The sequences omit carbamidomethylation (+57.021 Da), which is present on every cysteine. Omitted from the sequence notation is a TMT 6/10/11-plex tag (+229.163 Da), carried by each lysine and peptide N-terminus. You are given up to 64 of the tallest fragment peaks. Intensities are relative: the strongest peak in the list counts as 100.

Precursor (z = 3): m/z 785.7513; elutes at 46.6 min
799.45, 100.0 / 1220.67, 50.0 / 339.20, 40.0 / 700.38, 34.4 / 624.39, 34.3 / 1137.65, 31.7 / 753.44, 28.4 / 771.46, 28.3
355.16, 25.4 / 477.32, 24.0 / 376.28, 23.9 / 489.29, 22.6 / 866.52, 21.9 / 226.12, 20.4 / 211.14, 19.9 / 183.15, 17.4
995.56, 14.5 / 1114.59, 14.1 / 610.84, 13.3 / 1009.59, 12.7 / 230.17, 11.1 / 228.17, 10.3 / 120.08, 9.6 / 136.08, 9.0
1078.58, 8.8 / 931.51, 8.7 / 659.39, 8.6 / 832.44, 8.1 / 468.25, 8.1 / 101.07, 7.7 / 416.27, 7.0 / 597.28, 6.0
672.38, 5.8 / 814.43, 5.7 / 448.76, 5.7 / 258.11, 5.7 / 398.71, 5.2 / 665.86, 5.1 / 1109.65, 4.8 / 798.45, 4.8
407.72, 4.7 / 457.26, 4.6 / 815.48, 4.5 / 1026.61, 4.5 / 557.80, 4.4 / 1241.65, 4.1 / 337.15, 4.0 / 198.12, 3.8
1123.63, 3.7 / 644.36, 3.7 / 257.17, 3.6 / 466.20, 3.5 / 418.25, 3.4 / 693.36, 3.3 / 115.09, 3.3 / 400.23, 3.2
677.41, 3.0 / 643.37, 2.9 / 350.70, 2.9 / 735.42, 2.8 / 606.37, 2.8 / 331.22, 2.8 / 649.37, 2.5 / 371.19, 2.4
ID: unassigned
Neutral mass: 2354.232 Da

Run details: Species sampled: Rattus norvegicus. Recorded for this sample: material: adenohypophysis; multiplexed conditions: negative control and GnRH (gonadorelin) treated. The digestion used trypsin. Note that the data were acquired on Q Exactive HF with HCD fragmentation.